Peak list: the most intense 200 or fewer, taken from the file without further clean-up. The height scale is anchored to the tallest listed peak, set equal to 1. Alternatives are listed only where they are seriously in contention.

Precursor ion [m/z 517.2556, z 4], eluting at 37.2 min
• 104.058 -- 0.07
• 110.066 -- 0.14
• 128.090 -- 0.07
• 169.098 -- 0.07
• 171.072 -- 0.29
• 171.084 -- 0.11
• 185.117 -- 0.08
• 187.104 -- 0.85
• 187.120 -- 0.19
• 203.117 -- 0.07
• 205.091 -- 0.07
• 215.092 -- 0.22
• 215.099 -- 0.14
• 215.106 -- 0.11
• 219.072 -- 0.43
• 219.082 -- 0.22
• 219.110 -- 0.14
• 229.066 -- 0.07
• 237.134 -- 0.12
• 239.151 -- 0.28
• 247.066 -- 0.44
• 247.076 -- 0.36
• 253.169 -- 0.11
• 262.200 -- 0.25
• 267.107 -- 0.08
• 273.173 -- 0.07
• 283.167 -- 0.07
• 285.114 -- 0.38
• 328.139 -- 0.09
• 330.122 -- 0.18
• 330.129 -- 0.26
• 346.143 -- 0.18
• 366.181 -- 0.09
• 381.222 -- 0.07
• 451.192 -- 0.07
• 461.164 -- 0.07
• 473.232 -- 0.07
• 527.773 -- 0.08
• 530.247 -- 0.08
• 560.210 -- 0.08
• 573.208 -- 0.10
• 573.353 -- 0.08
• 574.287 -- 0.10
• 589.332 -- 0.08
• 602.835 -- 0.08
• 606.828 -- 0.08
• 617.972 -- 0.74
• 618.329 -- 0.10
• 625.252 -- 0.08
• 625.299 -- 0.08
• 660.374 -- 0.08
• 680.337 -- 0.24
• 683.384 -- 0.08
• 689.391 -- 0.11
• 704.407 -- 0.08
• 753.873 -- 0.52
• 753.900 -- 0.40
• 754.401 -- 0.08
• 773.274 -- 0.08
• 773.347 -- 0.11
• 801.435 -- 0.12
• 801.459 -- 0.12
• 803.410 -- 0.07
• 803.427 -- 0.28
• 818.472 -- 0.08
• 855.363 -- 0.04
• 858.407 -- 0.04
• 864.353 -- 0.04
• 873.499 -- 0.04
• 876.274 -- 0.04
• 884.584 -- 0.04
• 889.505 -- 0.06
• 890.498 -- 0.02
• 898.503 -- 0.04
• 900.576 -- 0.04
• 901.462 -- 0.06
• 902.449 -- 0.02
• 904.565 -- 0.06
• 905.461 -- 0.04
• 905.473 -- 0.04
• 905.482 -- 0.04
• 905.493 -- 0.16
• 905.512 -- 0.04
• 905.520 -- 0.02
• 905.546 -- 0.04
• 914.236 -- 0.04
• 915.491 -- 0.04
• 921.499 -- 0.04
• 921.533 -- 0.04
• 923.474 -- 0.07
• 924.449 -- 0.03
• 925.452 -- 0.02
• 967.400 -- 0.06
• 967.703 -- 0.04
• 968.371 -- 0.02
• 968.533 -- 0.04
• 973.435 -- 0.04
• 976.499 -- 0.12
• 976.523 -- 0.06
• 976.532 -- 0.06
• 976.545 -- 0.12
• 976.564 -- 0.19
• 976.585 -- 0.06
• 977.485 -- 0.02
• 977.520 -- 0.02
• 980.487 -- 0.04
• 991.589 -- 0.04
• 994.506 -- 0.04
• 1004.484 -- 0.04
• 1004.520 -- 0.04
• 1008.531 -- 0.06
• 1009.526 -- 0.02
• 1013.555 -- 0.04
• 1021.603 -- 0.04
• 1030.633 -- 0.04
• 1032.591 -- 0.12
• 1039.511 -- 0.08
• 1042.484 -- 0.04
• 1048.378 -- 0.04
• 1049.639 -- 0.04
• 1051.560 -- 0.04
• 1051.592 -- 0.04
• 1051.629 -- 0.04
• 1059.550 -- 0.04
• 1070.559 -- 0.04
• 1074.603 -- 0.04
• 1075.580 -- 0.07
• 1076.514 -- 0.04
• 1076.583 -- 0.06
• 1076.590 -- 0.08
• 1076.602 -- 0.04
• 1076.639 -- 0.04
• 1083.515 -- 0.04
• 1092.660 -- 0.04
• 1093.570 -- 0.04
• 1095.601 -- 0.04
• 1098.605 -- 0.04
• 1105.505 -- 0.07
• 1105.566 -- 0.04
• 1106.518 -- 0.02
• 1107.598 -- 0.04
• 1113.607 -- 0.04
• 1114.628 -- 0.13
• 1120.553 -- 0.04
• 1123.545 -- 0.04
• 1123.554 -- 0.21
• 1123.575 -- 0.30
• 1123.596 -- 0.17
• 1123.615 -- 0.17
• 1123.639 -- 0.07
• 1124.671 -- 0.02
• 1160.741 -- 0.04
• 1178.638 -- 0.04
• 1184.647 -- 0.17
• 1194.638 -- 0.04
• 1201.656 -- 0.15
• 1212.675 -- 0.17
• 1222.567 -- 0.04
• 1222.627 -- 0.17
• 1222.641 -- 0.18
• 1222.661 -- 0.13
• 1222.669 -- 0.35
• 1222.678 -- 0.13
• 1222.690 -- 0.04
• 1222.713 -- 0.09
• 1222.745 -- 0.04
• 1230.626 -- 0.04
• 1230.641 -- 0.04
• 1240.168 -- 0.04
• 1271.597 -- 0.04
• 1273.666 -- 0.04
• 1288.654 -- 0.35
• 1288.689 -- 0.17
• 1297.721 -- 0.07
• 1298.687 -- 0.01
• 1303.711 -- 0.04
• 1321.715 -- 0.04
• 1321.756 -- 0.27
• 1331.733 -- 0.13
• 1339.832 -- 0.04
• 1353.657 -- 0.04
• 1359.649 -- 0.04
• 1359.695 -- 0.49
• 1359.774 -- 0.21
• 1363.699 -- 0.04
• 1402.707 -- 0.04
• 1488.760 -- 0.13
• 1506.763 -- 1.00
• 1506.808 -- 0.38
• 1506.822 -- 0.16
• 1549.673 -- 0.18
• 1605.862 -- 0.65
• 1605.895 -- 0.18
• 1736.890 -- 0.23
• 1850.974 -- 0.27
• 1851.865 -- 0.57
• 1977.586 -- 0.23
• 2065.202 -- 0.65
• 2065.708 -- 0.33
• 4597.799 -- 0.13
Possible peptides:
* DVDMVFASFIRKASDVHE (confidence 99%)
Elemental formula: C91H140N24O29S | Monoisotopic mass: 2064.9939 Da | Bond coverage: 9 of 17 | Protein match: Pyruvate kinase PKM (PKM, P14618) | Organism: Homo sapiens | Neutral mass: 2064.993 Da | Order taken from the database: D1-V2, I10-V16, H17-E18
Explained peaks:
a(2): 187.104
b(2): 215.106
y(2)-H2O: 267.107
y(2): 285.114
b(3): 330.129
VDM internal: 346.143
y(3)-H2O: 366.181
b(4): 461.164
y(9)(2+): 527.773
y(16)(3+): 617.972
y(12)(2+): 680.337
y(13)(2+): 753.900
y(13)(2+) M+1: 754.401
y(14)(2+): 803.427
y(8)-H2O: 923.474
y(8)-NH3: 924.449
y(8)-NH3 M+1: 925.452
y(10)-NH3: 1184.647
y(10): 1201.656
y(11)-NH3: 1271.597
y(11): 1288.654
y(12): 1359.695
y(13)-H2O: 1488.760
y(13): 1506.763
y(14): 1605.862
y(15): 1736.890
y(16): 1851.865

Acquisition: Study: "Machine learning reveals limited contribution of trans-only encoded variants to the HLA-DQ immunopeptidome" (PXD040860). Sample organism: Homo sapiens. Digestion: none; peptides measured without protease treatment. Which instrument? TripleTOF 5600.